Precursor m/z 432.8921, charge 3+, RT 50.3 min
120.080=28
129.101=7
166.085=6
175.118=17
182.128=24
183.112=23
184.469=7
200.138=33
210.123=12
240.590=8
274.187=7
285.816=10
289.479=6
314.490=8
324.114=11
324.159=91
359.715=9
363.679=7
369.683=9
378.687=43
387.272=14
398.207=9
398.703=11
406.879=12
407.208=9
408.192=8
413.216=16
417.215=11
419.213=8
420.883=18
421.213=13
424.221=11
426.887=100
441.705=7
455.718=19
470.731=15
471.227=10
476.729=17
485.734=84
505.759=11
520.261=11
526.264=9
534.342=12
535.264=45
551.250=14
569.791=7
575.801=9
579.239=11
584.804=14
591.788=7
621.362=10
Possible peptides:
  QVVDVPSFIVR, carrying a calcium ion in place of two protons (+37.947 Da) at an undetermined site [90%]
From protein: Small ribosomal subunit protein uS4 (rps-9, Q20228)
Position in protein: 139-149
Species: Caenorhabditis elegans
Precursor neutral mass: 1295.654 Da
Explained peaks: immonium F 120.080 | y1 175.118 | a2 200.138 | b2-H2O 210.123 | y2 274.187 | y8 3+ 324.159 | y6 2+ 359.715 | y3 387.272 | parent-H2O 3+ 426.887 | y8-H2O 2+ 476.729 | y8 2+ 485.734 | y9-H2O 2+ 526.264 | y4 534.342 | y9 2+ 535.264 | a5 551.250 | y10-H2O 2+ 575.801 | b5 579.239 | y10 2+ 584.804 | y5 621.362

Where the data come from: Species: Caenorhabditis elegans. Sample conditions: material: embryos; treatment: heat stress (26 °C); extract: GFP-Trap immunoprecipitation. Proteolytic enzyme: trypsin. Acquired on Orbitrap Exploris 480 with HCD.